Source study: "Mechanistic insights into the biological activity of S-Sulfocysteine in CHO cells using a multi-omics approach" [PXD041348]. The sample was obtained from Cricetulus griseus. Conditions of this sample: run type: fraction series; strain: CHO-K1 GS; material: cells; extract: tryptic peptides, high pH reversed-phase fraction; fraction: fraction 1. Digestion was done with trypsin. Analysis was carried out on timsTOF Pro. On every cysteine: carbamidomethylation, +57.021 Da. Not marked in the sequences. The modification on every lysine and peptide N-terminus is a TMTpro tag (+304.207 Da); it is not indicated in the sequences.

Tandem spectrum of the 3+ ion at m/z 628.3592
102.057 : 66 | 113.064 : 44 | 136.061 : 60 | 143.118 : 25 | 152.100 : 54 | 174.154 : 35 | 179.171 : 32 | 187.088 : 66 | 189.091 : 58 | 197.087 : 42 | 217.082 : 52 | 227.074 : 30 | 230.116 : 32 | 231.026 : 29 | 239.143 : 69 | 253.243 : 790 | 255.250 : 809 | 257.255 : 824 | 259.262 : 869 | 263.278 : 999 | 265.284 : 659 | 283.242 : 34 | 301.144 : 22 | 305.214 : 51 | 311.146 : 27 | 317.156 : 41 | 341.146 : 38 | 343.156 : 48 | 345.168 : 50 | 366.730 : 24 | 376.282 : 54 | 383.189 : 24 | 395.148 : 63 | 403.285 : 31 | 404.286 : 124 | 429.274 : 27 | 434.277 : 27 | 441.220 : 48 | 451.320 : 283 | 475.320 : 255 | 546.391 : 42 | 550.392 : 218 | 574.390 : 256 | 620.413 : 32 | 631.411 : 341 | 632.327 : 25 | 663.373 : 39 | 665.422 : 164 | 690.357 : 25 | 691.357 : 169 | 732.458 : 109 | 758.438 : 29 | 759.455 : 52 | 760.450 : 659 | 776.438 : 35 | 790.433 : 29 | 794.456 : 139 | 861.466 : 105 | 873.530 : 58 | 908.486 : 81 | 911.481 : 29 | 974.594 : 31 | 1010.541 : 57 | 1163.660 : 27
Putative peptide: VAVGELTDEDVK (secure)
Mods: only the fixed ones | Molecular formula: C70[13C]14H141N15[15N]4O28 | Calculated mass: 1882.0545 Da | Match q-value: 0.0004 | Protein: DNA replication licensing factor MCM2 (Mcm2, G3H7V9) | Protein positions: 452-463 | Organism: Cricetulus griseus | Observed mass: 1882.056 Da | Residues the ladder does not order: none
Labelled peaks: {"cleaved tag": 305.21, "a1": 376.28, "b1": 404.29, "y1": 451.32, "b2": 475.32, "a3": 546.39, "y2": 550.39, "b3": 574.39, "b4": 631.41, "y3": 665.42, "a5": 732.46, "b5": 760.45, "y4-18": 776.44, "y4": 794.46, "b6": 873.53, "b7": 974.59, "y6": 1010.54}